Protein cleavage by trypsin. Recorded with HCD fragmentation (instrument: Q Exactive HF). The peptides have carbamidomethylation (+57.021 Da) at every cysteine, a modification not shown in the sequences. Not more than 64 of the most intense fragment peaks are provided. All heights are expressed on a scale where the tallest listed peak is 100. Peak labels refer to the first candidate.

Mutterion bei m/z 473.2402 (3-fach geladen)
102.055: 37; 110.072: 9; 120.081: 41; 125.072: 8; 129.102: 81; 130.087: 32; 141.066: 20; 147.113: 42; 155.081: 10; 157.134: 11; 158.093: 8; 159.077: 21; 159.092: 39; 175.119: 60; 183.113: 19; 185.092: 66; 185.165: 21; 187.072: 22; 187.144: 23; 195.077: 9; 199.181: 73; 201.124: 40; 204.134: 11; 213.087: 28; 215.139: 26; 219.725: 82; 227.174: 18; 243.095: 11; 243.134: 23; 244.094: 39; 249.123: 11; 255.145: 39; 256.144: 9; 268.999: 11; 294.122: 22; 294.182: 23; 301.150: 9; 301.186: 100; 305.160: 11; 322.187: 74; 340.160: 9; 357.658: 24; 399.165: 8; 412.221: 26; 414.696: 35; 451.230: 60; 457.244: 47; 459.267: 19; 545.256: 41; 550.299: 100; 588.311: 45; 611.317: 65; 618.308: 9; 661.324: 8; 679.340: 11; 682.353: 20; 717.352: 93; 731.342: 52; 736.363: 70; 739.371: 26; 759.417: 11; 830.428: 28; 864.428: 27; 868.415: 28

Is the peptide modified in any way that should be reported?
No modification to report.

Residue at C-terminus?
It is arginine (R).

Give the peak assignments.
m/z 175.119: y1
m/z 322.187: y2
m/z 451.230: y3
m/z 550.299: y4
m/z 679.340: y5
m/z 736.363: y6
m/z 864.428: y8
m/z 301.150: b3
m/z 457.244: b5
m/z 611.317: b7
m/z 682.353: b8
m/z 739.371: b9
m/z 868.415: b10
m/z 158.093: y1-17
m/z 305.160: y2-17
m/z 661.324: y5-18
m/z 102.055: imm(E)
m/z 120.081: imm(F)

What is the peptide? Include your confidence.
{"KGDVGPGAGEVEFR": "99%"}

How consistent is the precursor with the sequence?
Referenced to the computed m/z of 473.2405, the error is -0.7 ppm.

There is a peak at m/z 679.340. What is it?
That peak, m/z 679.340, is y5: the last 5 residues (EVEFR), charge 1+.

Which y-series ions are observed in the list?
y1, y2, y3, y4, y5, y6 and y8.